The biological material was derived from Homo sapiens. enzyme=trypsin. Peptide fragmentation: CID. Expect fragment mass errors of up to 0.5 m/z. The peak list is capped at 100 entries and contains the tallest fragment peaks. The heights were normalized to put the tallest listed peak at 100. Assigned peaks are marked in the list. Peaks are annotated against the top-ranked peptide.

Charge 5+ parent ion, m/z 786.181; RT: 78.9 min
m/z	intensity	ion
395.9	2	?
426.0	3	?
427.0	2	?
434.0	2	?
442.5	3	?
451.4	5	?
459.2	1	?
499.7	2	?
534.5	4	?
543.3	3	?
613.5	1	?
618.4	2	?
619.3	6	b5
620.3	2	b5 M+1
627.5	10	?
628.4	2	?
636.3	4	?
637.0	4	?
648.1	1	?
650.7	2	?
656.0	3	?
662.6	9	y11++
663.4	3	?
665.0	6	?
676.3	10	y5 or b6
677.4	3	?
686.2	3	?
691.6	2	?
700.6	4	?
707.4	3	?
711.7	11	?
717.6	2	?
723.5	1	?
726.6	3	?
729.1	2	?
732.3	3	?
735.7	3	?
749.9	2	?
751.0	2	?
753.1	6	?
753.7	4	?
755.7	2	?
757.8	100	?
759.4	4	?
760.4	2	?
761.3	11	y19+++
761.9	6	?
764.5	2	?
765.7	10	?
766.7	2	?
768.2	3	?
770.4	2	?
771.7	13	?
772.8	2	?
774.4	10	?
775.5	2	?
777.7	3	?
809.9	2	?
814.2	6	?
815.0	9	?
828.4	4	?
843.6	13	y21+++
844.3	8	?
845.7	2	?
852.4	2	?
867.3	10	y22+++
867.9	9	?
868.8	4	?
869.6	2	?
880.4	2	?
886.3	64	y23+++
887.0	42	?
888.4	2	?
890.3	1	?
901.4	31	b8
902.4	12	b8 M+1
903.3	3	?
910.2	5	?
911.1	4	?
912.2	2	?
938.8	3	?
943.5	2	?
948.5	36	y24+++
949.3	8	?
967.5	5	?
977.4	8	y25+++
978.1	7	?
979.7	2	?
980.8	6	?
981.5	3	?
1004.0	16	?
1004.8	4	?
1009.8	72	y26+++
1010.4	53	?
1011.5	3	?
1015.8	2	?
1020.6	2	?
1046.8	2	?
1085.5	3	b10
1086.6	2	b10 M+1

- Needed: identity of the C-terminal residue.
  R, that is, arginine.

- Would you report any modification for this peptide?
  Yes. On the peptide: carbamidomethylation on C5, carbamidomethylation on C15 and carbamidomethylation on C31.

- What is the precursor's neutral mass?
  The neutral mass is 3925.869 Da, from (m/z − 1.00728) × 5.

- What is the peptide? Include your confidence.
  1. RSQSC(+57.02)GPQPSWGASC(+57.02)PELRPHVEPRPLPSFC(+57.02)PPR (confident, 98%)